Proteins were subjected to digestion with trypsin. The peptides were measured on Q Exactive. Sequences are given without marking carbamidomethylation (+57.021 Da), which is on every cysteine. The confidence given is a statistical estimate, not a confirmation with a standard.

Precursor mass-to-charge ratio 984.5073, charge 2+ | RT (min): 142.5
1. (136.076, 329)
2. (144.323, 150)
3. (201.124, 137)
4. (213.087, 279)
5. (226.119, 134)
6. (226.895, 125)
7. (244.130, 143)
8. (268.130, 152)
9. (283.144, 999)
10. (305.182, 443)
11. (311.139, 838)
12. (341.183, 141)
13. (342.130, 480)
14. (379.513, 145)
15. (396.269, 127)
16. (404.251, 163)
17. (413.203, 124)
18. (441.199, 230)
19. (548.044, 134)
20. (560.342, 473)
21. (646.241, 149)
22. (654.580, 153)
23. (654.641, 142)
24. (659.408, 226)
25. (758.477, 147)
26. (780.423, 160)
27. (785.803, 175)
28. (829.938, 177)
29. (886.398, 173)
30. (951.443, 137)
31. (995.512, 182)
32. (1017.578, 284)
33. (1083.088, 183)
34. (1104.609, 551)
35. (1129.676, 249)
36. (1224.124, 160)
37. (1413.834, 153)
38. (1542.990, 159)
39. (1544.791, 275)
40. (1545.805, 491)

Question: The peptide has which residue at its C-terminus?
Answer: K, that is, lysine.

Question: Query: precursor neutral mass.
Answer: The expression (m/z − 1.00728) × 2 evaluates to 1967.000 Da.

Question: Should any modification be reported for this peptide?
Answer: No, none.

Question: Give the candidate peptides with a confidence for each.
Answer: FYLPDEVSMQVVGVVTGK
Conf.: almost certain, 99%

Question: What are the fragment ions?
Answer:
a2	283.144
b2	311.139
y11	1104.609
y15 13C	1545.805
PDE internal	342.130
y6	560.342
y3	305.182
imm(Y)	136.076
y10	1017.578
PD internal	213.087
y15	1544.791
PDEV internal	441.199
y7	659.408
y4	404.251
y8	758.477
b8	951.443
VT internal	201.124

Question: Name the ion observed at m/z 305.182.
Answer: m/z 305.182 is due to y3, that is, the last 3 residues (TGK), charge 1+.